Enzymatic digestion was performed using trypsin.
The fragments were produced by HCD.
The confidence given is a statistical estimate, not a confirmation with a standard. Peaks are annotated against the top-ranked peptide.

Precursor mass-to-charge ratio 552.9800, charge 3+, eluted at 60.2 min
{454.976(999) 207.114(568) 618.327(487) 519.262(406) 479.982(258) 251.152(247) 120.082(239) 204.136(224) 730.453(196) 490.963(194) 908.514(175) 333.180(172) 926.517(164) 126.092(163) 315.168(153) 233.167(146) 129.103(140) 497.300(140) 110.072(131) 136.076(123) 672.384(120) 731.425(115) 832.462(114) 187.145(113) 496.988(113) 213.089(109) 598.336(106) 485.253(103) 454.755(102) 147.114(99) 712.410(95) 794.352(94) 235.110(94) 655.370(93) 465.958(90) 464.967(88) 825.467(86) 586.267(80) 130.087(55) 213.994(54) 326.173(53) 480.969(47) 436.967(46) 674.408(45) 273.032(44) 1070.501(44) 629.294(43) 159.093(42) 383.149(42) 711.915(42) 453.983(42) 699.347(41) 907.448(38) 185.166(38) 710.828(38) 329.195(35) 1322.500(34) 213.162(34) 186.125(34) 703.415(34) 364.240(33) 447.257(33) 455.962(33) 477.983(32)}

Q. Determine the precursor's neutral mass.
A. 1655.918 Da. Working: subtract the proton mass 1.00728 from the m/z, then multiply by 3.

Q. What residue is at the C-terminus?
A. Lysine [K].

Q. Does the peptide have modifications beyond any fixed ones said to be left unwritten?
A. Yes, this peptide carries acetylation on K7.

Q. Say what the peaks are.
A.
* 110.07 = Imm-H
* 120.08 = Imm-F
* 126.09 = Imm-K(ac)-NH3
* 129.10 = y1-H2O
* 130.09 = y1-NH3
* 147.11 = y1
* 159.09 = Imm-W
* 185.17 = IV-CO internal
* 186.13 = y2-H2O
* 204.14 = y2
* 207.11 = a2
* 213.16 = IV internal
* 235.11 = b2
* 251.15 = LH internal
* 315.17 = y3-H2O
* 333.18 = y3
* 364.24 = LHI internal
* 454.76 = b8-H2O++
* 485.25 = b4
* 519.26 = y4
* 598.34 = b5
* 618.33 = y5
* 655.37 = y11++
* 711.92 = y12++
* 825.47 = b7
* 832.46 = y7
* 908.51 = b8-H2O
* 926.52 = b8

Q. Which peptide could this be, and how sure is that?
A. SFLHIGK(+42.01)TIVWEGK, probability 0.99

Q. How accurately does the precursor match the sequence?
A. Computed m/z 552.9751, giving +8.8 ppm error.

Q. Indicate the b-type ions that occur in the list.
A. b2, b4, b5, b7 and b8.

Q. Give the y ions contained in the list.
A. y1, y2, y3, y4, y5, y7, y11 and y12.

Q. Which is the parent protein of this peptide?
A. GDP-mannose 4,6 dehydratase (GMDS, O60547), residues 288 to 301.